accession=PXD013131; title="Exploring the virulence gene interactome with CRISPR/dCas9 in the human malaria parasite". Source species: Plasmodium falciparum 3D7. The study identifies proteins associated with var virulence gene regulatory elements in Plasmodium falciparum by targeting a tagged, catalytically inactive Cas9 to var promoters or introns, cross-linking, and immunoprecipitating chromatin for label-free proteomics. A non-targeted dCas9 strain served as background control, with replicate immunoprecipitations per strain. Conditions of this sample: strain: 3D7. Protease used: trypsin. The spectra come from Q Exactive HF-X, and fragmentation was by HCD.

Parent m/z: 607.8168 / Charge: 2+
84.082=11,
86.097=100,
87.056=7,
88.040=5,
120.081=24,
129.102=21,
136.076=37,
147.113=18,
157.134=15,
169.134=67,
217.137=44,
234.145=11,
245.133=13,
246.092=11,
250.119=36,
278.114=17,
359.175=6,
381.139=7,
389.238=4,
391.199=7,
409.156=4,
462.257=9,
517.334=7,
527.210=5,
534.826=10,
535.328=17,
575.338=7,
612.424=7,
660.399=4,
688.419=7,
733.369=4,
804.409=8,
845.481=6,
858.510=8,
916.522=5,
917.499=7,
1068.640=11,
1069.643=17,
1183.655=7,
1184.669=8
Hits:
* [-17.0265]-QGTEQLIDISK (prob. 0.99)
Elemental formula: C52H87N13O20 | Monoisotopic mass: 1213.6190 Da | Mass error: +0.0 ppm | Explained intensity: 33% | Backbone bonds with an ion: 5 of 10 | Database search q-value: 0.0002 | Residues the ladder does not order: Q1-Q5, D8-I9
Fragment assignments:
ion	m/z
immonium K-NH3	84.08
immonium L/I	86.10
immonium D	88.04
y1-H2O	129.10
y1	147.11
y2	234.15
b4-H2O	381.14
y4	462.26
b5	527.21
y5	575.34
y6	688.42